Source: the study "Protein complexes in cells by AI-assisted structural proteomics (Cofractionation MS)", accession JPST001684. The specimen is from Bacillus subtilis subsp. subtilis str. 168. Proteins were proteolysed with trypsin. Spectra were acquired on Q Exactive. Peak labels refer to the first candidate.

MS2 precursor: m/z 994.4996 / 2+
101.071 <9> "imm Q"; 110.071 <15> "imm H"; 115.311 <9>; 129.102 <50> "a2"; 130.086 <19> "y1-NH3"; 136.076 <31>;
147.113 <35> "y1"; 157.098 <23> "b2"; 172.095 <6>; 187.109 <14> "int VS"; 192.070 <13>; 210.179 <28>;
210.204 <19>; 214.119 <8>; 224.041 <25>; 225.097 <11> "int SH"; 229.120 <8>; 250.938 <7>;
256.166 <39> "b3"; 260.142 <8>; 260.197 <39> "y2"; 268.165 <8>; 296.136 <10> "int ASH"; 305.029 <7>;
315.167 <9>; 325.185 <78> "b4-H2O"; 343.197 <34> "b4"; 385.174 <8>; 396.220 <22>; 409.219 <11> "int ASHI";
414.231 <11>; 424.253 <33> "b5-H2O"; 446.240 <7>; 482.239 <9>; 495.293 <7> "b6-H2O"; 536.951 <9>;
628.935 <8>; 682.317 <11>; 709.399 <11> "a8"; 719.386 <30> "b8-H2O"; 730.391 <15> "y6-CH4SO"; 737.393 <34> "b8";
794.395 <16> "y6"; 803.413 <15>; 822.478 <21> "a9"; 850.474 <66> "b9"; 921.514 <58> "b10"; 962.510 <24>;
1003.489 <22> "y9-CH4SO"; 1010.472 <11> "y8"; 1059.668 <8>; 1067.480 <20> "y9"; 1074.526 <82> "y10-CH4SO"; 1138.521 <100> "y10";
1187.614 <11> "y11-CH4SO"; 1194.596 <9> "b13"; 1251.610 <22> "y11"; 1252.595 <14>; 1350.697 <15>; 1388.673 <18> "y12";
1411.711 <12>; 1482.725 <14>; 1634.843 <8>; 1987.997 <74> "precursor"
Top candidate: GVVSVASHIAGTDM(+15.99)QQMIK [0.75] or GVVSVASHIAGTDMQQM(+15.99)IK [0.20]
Localization is not certain.
Protein match: 4-hydroxy-tetrahydrodipicolinate synthase (dapA, Q04796)